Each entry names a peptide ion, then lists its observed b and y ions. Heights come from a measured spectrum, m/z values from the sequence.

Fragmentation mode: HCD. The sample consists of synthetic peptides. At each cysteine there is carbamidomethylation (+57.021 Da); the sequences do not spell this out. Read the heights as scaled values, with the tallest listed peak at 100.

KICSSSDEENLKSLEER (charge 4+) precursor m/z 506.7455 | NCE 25
175.119 3 y1
201.612 1 b3(2+)
242.186 6 b2
245.128 2 b4(2+)
288.644 3 b5(2+)
304.162 13 y2
317.164 1 y5(2+)
381.211 9 y6(2+)
389.674 1 b7(2+)
402.217 18 b3
416.214 1 y10(3+)
433.204 14 y3
437.753 7 y7(2+)
454.556 8 y11(3+)
483.567 14 y12(3+)
489.249 19 b4
494.775 41 y8(2+)
541.588 1 y14(3+)
546.288 5 y4
559.296 58 y9(2+)
576.281 19 b5
594.932 3 y15(3+)
623.817 75 y10(2+)
633.320 22 y5
663.313 12 b6
681.331 100 y11(2+)
724.847 79 y12(2+)
739.843 3 b13(2+)
761.415 7 y6
768.363 6 y13(2+)
778.340 15 b7
874.499 1 y7
907.383 4 b8

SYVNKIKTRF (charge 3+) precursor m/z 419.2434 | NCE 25
251.103 9 b2
396.758 5 y6(2+)
423.235 4 y3
453.780 19 y7(2+)
503.314 100 y8(2+)
551.330 7 y4
584.846 18 y9(2+)
664.414 6 y5
792.509 2 y6

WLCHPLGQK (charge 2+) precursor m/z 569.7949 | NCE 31
147.113 29 y1
300.171 22 b2
332.193 17 y3
340.198 3 y6(2+)
420.213 24 y7(2+)
445.277 10 y4
460.201 17 b3
476.755 19 y8(2+)
542.330 100 y5
597.260 12 b4
679.389 25 y6
694.313 3 b5
807.397 8 b6
839.419 92 y7
864.419 12 b7
952.503 35 y8
992.477 11 b8

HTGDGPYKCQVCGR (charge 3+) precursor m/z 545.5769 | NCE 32
175.119 4 y1
232.140 8 y2
239.114 26 b2
283.122 1 b6(2+)
390.168 10 y6(2+)
392.171 25 y3
411.162 16 b4
454.215 23 y7(2+)
468.184 28 b5
491.239 30 y4
508.716 3 b9(2+)
535.747 1 y8(2+)
565.237 3 b6
572.746 3 b10(2+)
584.273 11 y9(2+)
612.784 62 y10(2+)
619.298 39 y5
670.298 6 y11(2+)
698.808 43 y12(2+)
728.300 27 b7
749.332 70 y13(2+)
779.329 100 y6
856.395 7 b8
907.424 22 y7
1070.487 8 y8
1167.540 2 y9

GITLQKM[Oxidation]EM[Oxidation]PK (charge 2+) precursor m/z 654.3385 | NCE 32
147.113 29 y1
171.113 46 b2
244.166 96 y2
272.160 100 b3
385.245 17 b4
391.201 19 y3
462.220 7 y7(2+)
518.762 30 y8(2+)
520.244 11 y4
532.759 17 b9(2+)
569.286 55 y9(2+)
667.279 25 y5
795.374 43 y6
917.476 11 b8
923.432 38 y7
1036.517 18 y8
1064.511 33 b9
1137.564 19 y9

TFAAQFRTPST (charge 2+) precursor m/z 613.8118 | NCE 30
120.066 8 y1
207.098 2 y2
249.123 75 b2
304.150 16 y3
320.160 47 b3
391.198 10 b4
405.198 6 y4
418.717 5 y7(2+)
519.256 2 b5
554.283 2 b10(2+)
561.299 19 y5
563.288 2 y10(2+)
708.367 46 y6
822.426 8 b7
836.426 45 y7
907.463 55 y8
923.473 10 b8
978.500 100 y9
1107.558 2 b10
1125.569 2 y10

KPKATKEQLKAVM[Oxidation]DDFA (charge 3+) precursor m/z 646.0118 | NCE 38
226.155 100 b2
237.123 84 y2
327.719 2 b6(2+)
354.250 14 b3
392.240 9 b7(2+)
425.287 9 b4
456.269 5 b8(2+)
512.811 17 b9(2+)
526.335 24 b5
576.859 19 b10(2+)
612.377 29 b11(2+)
654.430 16 b6
661.911 29 b12(2+)
735.429 14 b13(2+)
792.943 12 b14(2+)
850.456 26 b15(2+)
911.531 9 b8
1024.615 21 b9
1152.710 5 b10
1223.747 3 b11

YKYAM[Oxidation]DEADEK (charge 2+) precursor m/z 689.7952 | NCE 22
147.113 9 y1
276.155 68 y2
292.166 69 b2
391.182 5 y3
455.229 15 b3
462.219 8 y4
526.266 4 b4
544.216 3 y9(2+)
591.262 15 y5
608.264 20 y10(2+)
616.742 2 b10(2+)
673.301 5 b5
706.289 7 y6
788.328 10 b6
853.324 10 y7
917.371 4 b7
924.362 24 y8
988.408 3 b8
1087.425 100 y9
1103.435 60 b9
1232.478 10 b10